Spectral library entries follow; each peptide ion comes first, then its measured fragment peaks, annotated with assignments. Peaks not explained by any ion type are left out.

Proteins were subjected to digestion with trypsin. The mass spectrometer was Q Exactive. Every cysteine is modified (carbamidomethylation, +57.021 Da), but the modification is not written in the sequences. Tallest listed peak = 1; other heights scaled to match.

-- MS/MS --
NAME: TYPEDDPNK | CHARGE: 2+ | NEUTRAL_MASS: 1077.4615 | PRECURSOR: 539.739
mass	Relative intensity	ion
84.0813	0.366	K-NH3 immonium
87.0558	0.049	N immonium
102.0552	0.065	E immonium
129.1026	0.479	y1-H2O
130.0865	0.251	y1-NH3
136.0759	0.238	Y immonium
147.1130	0.376	y1
237.1237	1.000	y4²⁺
342.1288	0.060	PED internal
358.2082	0.552	y3
457.1572	0.353	PEDD internal
473.2338	0.056	y4
491.2111	0.045	b4
588.2622	0.062	y5
717.3073	0.156	y6
814.3586	0.729	y7
Probability correct: 0.99

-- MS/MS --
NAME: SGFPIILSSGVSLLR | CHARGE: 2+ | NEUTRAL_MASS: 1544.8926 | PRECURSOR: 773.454
mass	Relative intensity	ion
120.0810	0.282	F immonium
129.1024	0.185	GV-CO internal
157.0973	0.113	GV internal
175.1189	0.155	y1
183.1494	0.318	PI-CO internal
199.1807	0.029	II-CO internal
201.1232	0.057	LS internal
211.1439	0.313	PI internal
227.1754	0.029	II internal
271.1766	0.021	y2-NH3
288.2030	0.040	y2
292.1291	0.051	b3
324.2284	0.151	PII internal
389.1820	0.052	b4
401.2881	0.035	y3
437.3129	0.029	PIIL internal
474.2714	0.061	a5
488.3192	0.118	y4
502.2648	0.062	b5
615.3480	0.032	b6
644.4105	0.114	y6
731.4412	0.223	y7
800.4603	0.043	y8-H2O
818.4735	0.788	y8
913.5458	0.023	y9-H2O
931.5573	1.000	y9
1026.6296	0.025	y10-H2O
1044.6412	0.921	y10
1157.7197	0.172	y11
1254.7782	0.424	y12
Probability correct: 0.99